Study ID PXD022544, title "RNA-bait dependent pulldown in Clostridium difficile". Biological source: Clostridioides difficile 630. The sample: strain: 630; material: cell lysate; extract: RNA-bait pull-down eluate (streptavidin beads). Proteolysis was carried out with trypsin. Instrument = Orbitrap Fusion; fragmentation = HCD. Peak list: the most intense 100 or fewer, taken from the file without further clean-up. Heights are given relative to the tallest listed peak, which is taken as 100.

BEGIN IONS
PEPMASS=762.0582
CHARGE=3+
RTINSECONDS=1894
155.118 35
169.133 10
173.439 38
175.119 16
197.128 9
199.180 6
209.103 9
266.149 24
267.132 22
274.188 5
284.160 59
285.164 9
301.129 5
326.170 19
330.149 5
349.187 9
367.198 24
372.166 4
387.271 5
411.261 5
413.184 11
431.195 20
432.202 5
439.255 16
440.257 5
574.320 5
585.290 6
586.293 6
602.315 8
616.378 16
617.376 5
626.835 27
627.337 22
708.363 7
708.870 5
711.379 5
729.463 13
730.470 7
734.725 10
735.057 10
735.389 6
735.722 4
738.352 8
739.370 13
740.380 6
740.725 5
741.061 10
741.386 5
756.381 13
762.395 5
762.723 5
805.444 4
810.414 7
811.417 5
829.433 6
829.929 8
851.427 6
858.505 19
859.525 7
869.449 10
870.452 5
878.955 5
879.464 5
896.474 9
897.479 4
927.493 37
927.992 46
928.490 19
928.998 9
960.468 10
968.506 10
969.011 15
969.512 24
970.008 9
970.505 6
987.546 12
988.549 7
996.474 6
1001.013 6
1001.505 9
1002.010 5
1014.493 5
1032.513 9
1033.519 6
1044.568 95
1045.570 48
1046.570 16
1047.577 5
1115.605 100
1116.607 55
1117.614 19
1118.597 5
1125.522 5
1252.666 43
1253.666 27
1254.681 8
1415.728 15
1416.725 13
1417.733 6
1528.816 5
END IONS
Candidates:
1) [Delta:H(2)C(2)]-EKM[Oxidation]PVELYHAGEEITQLVR - medium, 75%
Ion assignments: y1 +R at 175.119, y2 +V at 274.188, y3 +L at 387.271, y5 +TQ at 616.378, y6 +I at 729.463, y7 +E at 858.505, y8 +E at 987.546, y9 +G at 1044.568, y10 +A at 1115.605, y11 +H at 1252.666, y11(2+) at 626.835, y12 +Y at 1415.728, y12(2+) at 708.363, y13 +L at 1528.816, y14(2+) +E at 829.433, y15(2+) +V at 878.955, y16(2+) +P at 927.493, y17(2+) +M[Oxidation] at 1001.013, b2 +[Delta:H(2)C(2)]-EK at 284.160, b3 +M[Oxidation] at 431.195, b7 at 869.449, b8 +Y at 1032.513, b9(2+) +H at 585.290, y17-CH4SO(2+) at 969.011, b2-H2O at 266.149, b2-NH3 at 267.132, b3-CH4SO at 367.198, b3-H2O at 413.184, b6-H2O at 738.352, b7-CH4SO at 805.444, b7-H2O at 851.427, b8-CH4SO at 968.506, b8-H2O at 1014.493, prec-CH4SO(3+) at 740.725, prec-NH3(3+) at 756.381, int. PV-CO at 169.133, int. PV at 197.128, int. HA at 209.103, int. YH at 301.129, int. PVE at 326.170, int. YHA at 372.166, int. PVEL at 439.255, int. PVELY at 602.315, b2 M+1 at 285.164, b3 M+1 at 432.202, int. PVEL M+1 at 440.257, y5 M+1 at 617.376, y11(2+) M+1 at 627.337, y12(2+) M+1 at 708.870, y6 M+1 at 730.470, prec-CH4SO(3+) M+1 at 741.061, y14(2+) M+1 at 829.929, b7 M+1 at 870.452, y15(2+) M+1 at 879.464, y16(2+) M+1 at 927.992, y16(2+) M+2 at 928.490, y16(2+) M+3 at 928.998, y17-CH4SO(2+) M+1 at 969.512, y17-CH4SO(2+) M+2 at 970.008, y17-CH4SO(2+) M+3 at 970.505, y8 M+1 at 988.549, b8 M+1 at 1033.519, y9 M+1 at 1045.570, y9 M+2 at 1046.570, y9 M+3 at 1047.577, y10 M+1 at 1116.607, y10 M+2 at 1117.614, y11 M+1 at 1253.666, y12 M+1 at 1416.725, y12 M+2 at 1417.733